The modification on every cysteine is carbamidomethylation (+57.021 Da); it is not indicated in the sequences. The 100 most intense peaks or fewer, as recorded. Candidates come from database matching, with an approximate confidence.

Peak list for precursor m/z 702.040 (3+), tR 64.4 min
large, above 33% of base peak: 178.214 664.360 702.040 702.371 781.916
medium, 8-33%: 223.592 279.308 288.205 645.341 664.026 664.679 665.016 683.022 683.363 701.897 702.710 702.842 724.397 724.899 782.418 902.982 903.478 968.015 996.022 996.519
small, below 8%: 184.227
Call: LGEK[GG]DTSLYRPALEELR - 0.90
Modifications: a diglycine remnant of ubiquitin on K4; Molecular formula: C91H150N26O31; Monoisotopic mass: 2103.0960 Da; Source protein: 26S proteasome non-ATPase regulatory subunit 2 (PSMD2, Q13200); Location: 63-79; Protein's organism: Homo sapiens; Residues the ladder does not order: T6-E15, L16-R17
Fragment assignments:
- 288.205: y2
- 724.397: y12(2+)
- 781.916: y13(2+)
- 902.982: y14(2+)
- 645.341: y15(3+)
- 996.022: y16(2+)
- 702.040: parent(3+)
- 702.371: parent(3+) isotope
- 702.710: parent(3+) 2nd isotope
- 724.899: y12(2+) isotope
- 782.418: y13(2+) isotope
- 903.478: y14(2+) isotope
- 996.519: y16(2+) isotope

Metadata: In terms of species, the sample is from Homo sapiens. The sample: strain: HEK293T; material: cells; genotype: mysterin RING finger and RZ finger mutant (H4014N/H4509A) overexpression; extract: K-ε-GG ubiquitin remnant peptide enrichment. Enzyme: trypsin. The instrument was Orbitrap Fusion Lumos, and the fragmentation method was HCD.